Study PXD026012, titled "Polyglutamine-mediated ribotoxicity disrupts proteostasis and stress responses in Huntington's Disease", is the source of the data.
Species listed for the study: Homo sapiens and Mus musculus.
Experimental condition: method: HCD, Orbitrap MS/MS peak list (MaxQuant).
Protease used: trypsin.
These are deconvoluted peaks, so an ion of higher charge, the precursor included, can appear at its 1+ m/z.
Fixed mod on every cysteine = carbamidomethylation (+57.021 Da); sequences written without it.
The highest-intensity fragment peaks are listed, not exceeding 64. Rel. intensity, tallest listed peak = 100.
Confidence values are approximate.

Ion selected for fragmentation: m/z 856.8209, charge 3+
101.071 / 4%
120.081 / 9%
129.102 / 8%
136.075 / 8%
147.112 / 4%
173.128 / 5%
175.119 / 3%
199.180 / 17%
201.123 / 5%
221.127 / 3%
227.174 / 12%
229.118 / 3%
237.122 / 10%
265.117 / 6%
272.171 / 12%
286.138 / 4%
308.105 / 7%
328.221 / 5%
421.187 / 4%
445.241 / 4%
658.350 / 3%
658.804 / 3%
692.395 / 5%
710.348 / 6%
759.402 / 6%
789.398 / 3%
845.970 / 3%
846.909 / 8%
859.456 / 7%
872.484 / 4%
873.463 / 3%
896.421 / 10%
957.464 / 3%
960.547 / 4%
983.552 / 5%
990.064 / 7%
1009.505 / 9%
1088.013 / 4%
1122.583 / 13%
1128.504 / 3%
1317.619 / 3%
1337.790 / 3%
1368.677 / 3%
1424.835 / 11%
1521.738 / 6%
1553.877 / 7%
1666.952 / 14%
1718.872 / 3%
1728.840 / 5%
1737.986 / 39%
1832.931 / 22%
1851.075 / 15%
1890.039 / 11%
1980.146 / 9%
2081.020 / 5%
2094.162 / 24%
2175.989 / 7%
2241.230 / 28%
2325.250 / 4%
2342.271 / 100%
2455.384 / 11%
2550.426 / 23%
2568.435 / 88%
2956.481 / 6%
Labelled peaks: 101.071 is immonium Q | 120.081 is immonium F | 173.128 is internal TV-CO | 175.119 is y1 | 199.180 is a2 | 201.123 is internal TV | 227.174 is b2 | 272.171 is y2 | 328.221 is b3 | 990.064 is y19^2 | 1337.790 is y13 | 1424.835 is y14 | 1553.877 is y15 | 1666.952 is y16 | 1737.986 is y17 | 1851.075 is y18 | 2094.162 is y20 | 2241.230 is y21 | 2325.250 is y22-NH3 | 2342.271 is y22 | 2455.384 is y23 | 2568.435 is prec
Proposed sequence: ILTFDQLALESPKGRGTVLLSGPR
Confidence in the match: very high
Modifications: none; Calculated monoisotopic mass: 2567.4435 Da; Mass error: -1.0 ppm; Intensity explained: 61%; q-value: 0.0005